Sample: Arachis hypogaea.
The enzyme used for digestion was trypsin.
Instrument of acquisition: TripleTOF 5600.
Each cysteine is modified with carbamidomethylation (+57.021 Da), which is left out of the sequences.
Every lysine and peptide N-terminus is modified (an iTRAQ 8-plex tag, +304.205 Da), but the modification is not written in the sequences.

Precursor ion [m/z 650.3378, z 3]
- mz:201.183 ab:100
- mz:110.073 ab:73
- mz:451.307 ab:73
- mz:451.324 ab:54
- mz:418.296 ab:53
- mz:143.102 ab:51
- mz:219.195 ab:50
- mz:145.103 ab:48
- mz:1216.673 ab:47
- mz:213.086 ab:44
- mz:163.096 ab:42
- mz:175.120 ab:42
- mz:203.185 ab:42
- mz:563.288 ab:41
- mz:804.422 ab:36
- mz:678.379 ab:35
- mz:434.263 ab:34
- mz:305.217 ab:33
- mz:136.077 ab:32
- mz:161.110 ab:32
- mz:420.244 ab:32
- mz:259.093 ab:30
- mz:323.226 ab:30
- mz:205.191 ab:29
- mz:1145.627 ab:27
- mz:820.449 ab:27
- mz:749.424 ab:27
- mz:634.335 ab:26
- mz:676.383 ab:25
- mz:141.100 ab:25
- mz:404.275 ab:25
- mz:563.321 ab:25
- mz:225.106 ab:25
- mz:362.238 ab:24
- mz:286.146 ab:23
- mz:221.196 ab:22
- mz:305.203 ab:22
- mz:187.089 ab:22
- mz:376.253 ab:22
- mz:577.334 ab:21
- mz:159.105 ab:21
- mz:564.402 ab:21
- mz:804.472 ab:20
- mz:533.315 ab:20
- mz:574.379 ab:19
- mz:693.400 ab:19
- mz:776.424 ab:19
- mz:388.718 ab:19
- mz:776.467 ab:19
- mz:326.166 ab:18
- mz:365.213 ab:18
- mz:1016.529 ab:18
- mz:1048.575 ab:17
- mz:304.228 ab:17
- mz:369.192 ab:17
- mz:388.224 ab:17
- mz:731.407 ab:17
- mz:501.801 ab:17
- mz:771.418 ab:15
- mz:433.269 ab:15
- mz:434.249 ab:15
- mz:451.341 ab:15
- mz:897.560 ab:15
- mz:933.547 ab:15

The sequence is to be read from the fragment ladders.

Precursor m/z = 650.3378, charge = 3+, neutral mass = 1947.992 Da.

y series from the C-terminal end, starting value H2O + H+ (19.018):
y1 175.120: +156.102 = R
y? 577.334: +402.214 = a stretch of undetermined residues
y? 678.379: +101.045 = T
y? 749.424: +71.045 = A
y? 820.449: +71.025 = A
y? 933.547: +113.098 = L/I
y? 1048.575: +115.028 = D
y? 1145.627: +97.052 = P
From the last y ion up to MH+: 803.37 = a stretch of undetermined residues

b ions in order from the N-terminus, measured from a proton (1.007):
b1 434.249: +433.242 = E with the terminal +304.21
b2 563.288: +129.039 = E
b3 676.383: +113.095 = L/I
b? 1016.529: +340.146 = a stretch of undetermined residues

Given the precursor mass, the b ion at 676.383 and the y ion at 1145.627 break bonds that are 128.00 apart: Q

Result: EELQPDLAAT<402.214>R, incomplete where a mass is shown. Any L could be I.

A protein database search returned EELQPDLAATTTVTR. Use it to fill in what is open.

402.214: TTVT, 402.211 by calculation
The peptide's calculated mass is 1948.042 Da.

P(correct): 99%
What each peak is: y(1)+ 175.120 | b(2)+ 563.288 | y(6)+ 678.379 | y(11)+ 1145.627 | y(8)+ 820.449 | y(7)+ 749.424 | b(3)+ 676.383 | y(5)+ 577.334 | b(6)+ 1016.529 | y(10)+ 1048.575 | y(7)-H2O+ 731.407 | b(1)+ 434.249 | y(9)+ 933.547